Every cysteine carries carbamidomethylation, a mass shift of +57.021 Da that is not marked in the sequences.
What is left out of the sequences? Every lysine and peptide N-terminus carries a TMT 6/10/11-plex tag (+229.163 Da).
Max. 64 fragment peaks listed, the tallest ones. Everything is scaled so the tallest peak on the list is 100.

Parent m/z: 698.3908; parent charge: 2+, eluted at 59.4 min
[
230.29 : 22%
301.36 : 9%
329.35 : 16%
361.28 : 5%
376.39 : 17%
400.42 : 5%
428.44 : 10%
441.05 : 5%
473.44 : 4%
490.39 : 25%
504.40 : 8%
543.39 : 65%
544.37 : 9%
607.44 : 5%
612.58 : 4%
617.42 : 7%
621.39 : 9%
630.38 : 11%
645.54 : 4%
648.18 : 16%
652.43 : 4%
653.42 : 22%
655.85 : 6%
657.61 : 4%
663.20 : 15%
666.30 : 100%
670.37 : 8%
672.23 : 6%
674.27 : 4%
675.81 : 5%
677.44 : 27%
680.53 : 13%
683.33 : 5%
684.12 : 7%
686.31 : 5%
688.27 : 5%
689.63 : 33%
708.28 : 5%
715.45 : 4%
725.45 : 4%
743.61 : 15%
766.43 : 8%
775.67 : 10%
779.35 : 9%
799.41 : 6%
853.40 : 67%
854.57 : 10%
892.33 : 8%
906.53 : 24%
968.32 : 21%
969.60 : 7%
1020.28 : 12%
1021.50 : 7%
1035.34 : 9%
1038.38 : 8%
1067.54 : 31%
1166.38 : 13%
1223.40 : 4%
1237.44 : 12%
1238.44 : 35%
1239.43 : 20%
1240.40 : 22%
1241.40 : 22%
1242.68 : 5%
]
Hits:
1. MEMSALQK: confident
Formula: C54[13C]8H108N12[15N]2O17S2
Backbone bonds with an ion: 7 of 7
Protein match: Chromodomain-helicase-DNA-binding protein 1 (CHD1, O14646)
Protein positions: 716-723
Precursor neutral mass: 1394.767 Da
Fragment matches: b1 = 361.28 | y1 = 376.39 | b2 = 490.39 | y2 = 504.40 | y3 = 617.42 | b3 = 621.39 | parent-H2O++ = 689.63 | b4 = 708.28 | y5 = 775.67 | b5 = 779.35 | b6 = 892.33 | y6 = 906.53

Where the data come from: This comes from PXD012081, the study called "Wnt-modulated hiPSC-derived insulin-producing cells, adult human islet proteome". Sampled organism(s): Homo sapiens. Experimental condition: run type: fraction series; material: hiPSC-derived pancreatic endocrine cells and adult pancreatic islets (mixed in TMT pool); extract: basic pH reversed-phase peptide fraction. Protein digestion was performed with trypsin. Spectra from Orbitrap Fusion, fragmentation method CID. Fragments were measured at unit resolution, so match them within 0.5 m/z.